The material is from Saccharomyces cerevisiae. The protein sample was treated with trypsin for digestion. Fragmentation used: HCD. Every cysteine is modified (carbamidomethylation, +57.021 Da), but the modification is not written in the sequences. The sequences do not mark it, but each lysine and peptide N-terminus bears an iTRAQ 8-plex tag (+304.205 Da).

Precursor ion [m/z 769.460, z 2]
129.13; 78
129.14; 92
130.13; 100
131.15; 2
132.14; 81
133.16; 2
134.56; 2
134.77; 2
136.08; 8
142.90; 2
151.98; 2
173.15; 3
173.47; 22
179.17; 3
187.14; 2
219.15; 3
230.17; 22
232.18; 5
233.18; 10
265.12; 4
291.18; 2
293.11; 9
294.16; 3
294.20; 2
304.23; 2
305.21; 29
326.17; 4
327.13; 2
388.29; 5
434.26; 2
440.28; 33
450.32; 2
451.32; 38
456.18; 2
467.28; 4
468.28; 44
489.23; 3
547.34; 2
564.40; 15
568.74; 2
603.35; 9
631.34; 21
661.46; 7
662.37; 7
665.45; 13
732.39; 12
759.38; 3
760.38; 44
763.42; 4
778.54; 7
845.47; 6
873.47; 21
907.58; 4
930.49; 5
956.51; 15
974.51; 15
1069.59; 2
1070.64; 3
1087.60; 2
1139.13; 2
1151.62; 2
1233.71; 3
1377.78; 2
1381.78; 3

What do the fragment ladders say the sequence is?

The precursor appears at m/z 769.460 with charge 2+; its neutral mass is 1536.905 Da.

y ladder from the C-terminus, baseline water + proton = 19.018:
y1 451.32: +432.30 = K(+304.21)
y2 564.40: +113.08 = L/I
y3 665.45: +101.05 = T
y4 778.54: +113.09 = L/I
y5 907.58: +129.04 = E
y6 1070.64: +163.06 = Y
What remains between the final y ion and the whole peptide (MH+)? 467.27 = Y with the terminal +304.21

Starting from a proton (1.007), the b series reads from the N-terminus:
b1 468.28: +467.27 = Y with the terminal +304.21
b2 631.34: +163.06 = Y
b3 760.38: +129.04 = E
b4 873.47: +113.09 = L/I
b5 974.51: +101.04 = T
b6 1087.60: +113.09 = L/I
Delta mass, final b ion to full peptide (MH+ minus water): 432.30 = K(+304.21)

Sequence matched: YYELTIK (theoretical mass 1536.901 Da). The mass differences alone cannot distinguish L from I.

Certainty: confident
Peak annotations: 451.32 y1, 564.40 y2, 665.45 y3, 778.54 y4, 907.58 y5, 1070.64 y6, 468.28 b1, 631.34 b2, 760.38 b3, 873.47 b4, 974.51 b5, 1087.60 b6, 956.51 b5-H2O, 1069.59 b6-H2O, 440.28 a1, 603.35 a2, 732.39 a3, 845.47 a4, 136.08 immonium Y, 305.21 intact tag